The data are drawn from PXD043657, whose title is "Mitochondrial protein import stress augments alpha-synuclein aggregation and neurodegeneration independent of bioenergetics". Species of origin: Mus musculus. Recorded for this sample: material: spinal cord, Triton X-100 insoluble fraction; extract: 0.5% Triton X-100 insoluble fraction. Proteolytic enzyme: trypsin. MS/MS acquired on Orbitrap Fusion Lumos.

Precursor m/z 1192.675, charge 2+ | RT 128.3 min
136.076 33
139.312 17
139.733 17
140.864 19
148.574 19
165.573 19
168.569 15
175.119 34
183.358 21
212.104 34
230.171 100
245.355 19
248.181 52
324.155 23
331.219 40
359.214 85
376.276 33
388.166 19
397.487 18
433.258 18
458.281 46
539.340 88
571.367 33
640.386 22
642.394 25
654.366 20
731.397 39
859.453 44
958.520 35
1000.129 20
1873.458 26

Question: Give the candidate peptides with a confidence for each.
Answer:
1) (tmt)-EVIC(cam)QVLYLGNVIDYK(tmt), confident

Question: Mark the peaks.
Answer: 136.076 imm Y, 230.171 tag ion, 331.219 a1+, 359.214 b1+, 376.276 y1+, 388.166 internal C(cam)QV, 458.281 b2+, 539.340 y2+, 571.367 b3+, 654.366 y3+, 731.397 b4+, 859.453 b5+, 958.520 b6+

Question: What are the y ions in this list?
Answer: y1, y2 and y3.

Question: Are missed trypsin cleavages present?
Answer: Count: 0.

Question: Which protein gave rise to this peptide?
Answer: OX-2 membrane glycoprotein (Cd200, O54901), residues 211 to 226.